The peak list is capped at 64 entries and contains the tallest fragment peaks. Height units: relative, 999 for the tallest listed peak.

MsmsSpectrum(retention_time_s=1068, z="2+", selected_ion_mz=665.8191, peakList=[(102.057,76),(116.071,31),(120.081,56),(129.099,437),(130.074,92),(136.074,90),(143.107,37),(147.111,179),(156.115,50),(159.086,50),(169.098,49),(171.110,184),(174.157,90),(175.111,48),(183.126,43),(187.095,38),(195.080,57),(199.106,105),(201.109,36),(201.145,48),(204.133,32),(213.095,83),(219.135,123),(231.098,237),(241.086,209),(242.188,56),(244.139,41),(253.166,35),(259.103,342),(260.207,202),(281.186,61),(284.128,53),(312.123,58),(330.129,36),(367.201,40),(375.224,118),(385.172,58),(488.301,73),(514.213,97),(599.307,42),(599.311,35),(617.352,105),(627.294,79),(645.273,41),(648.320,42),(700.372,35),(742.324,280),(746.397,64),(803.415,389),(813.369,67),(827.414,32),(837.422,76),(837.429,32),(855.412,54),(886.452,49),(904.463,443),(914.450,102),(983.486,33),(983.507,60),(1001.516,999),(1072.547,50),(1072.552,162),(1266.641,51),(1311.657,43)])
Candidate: EEAPTGEEIDLK
How sure: 99%
Mods: none
Chemical formula: C56H91N13O24
Precursor mass error: -4.8 ppm
Intensity explained: 46%
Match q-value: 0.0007
Order not shown by the fragments: E8-I9, D10-L11
Fragment matches:
- y(1), 147.11
- y(3), 375.22
- y(5), 617.35
- y(6), 746.40
- y(7), 803.42
- y(8), 904.46
- y(9), 1001.52
- y(10), 1072.55
- b(3), 330.13
- y(2)-H2O, 242.19
- y(8)-H2O, 886.45
- y(9)-H2O, 983.51
- a(1), 102.06
- a(2), 231.10
- internal AP, 169.10
- internal PT, 199.11
- internal PTGE, 385.17
- internal PTGEE, 514.21

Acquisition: Digestion enzyme: trypsin.